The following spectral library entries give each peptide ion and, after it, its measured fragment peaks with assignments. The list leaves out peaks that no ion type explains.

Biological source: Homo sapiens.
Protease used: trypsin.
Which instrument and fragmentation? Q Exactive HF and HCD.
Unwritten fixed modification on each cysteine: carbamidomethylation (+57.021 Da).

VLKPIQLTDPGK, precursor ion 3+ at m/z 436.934
129.102 : 603 y1-H2O
130.086 : 171 y1-NH3
147.113 : 338 y1
185.164 : 338 a2
204.134 : 138 y2
213.159 : 126 b2
301.186 : 999 y3
339.201 : 83 PIQ internal
452.286 : 71 PIQL internal
517.261 : 74 y5
630.346 : 107 y6
968.537 : 90 y9
Match confidence: 99%

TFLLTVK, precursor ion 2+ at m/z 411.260
120.081 : 999 Imm-F
129.102 : 173 y1-H2O
130.086 : 112 y1-NH3
147.113 : 240 y1
173.129 : 77 TV-CO internal
201.123 : 62 TV internal
221.128 : 645 a2
227.175 : 48 LL internal
246.181 : 71 y2
249.124 : 115 b2
261.159 : 40 FL internal
310.212 : 56 LLT-H2O internal
328.223 : 54 LLT internal
347.228 : 99 y3
460.312 : 89 y4
573.397 : 249 y5
720.463 : 48 y6
Match confidence: 99%